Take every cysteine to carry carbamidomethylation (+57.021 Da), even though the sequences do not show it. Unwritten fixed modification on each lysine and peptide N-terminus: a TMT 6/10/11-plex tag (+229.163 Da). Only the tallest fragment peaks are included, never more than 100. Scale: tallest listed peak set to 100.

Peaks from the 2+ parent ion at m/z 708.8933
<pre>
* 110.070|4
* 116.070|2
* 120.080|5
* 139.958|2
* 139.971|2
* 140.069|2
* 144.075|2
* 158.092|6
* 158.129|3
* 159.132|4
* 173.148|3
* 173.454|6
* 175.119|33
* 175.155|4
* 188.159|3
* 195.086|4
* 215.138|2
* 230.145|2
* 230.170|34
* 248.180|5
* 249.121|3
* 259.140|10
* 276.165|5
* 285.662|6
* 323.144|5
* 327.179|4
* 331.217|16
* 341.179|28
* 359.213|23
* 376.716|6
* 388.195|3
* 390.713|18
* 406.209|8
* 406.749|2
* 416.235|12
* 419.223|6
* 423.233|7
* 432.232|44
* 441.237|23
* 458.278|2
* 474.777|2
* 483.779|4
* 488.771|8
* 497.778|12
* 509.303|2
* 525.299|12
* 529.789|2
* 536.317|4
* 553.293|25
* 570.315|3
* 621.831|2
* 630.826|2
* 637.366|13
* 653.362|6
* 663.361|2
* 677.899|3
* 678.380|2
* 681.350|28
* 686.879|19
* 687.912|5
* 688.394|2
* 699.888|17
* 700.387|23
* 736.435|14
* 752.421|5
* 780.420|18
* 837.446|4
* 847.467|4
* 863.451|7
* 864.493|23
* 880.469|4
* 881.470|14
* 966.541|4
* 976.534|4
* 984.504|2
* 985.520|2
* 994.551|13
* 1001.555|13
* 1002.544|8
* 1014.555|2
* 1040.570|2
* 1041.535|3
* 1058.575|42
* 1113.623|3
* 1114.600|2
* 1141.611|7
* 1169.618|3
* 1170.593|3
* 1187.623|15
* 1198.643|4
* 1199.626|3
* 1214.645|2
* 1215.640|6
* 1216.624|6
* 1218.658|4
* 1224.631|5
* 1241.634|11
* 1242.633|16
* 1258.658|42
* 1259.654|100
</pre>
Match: EGHQVTLFTR
Confidence: 99%
PTMs: only the fixed ones | Chemical formula: C60[13C]4H102N17[15N]O18 | Share of listed intensity explained: 59% | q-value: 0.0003 | Residues whose order the peaks leave open: none
Fragment assignments:
175.119  y1 +R
276.165  y2 +T
423.233  y3 +F
536.317  y4 +L
637.366  y5 +T
736.435  y6 +V
864.493  y7 +Q
1001.555  y8 +H
1058.575  y9 +G
529.789  y9²⁺
359.213  b1 +E
416.235  b2 +G
553.293  b3 +H
681.350  b4 +Q
780.420  b5 +V
390.713  b5²⁺
881.470  b6 +T
441.237  b6²⁺
994.551  b7 +L
497.778  b7²⁺
1141.611  b8 +F
621.831  b9²⁺ +T
158.092  y1-NH3
259.140  y2-NH3
406.209  y3-NH3
847.467  y7-NH3
1040.570  y9-H2O
1041.535  y9-NH3
863.451  b6-H2O
432.232  b6-H2O²⁺
976.534  b7-H2O
488.771  b7-H2O²⁺
331.217  a1
525.299  a3
752.421  a5
1113.623  a8
699.888  p-H2O²⁺
700.387  p-NH3²⁺
195.086  internal GH
215.138  internal TL
249.121  internal FT
323.144  internal GHQ
110.070  immonium H
120.080  immonium F
230.170  intact tag

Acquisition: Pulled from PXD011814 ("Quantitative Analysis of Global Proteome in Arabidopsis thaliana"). The sample was obtained from Arabidopsis thaliana. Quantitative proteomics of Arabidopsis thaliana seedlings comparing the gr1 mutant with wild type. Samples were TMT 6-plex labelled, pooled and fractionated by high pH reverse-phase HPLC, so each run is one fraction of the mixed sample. The sample: material: seedling. Enzyme used for proteolysis: trypsin. The fragmentation method was HCD, and the measurements were made on Q Exactive.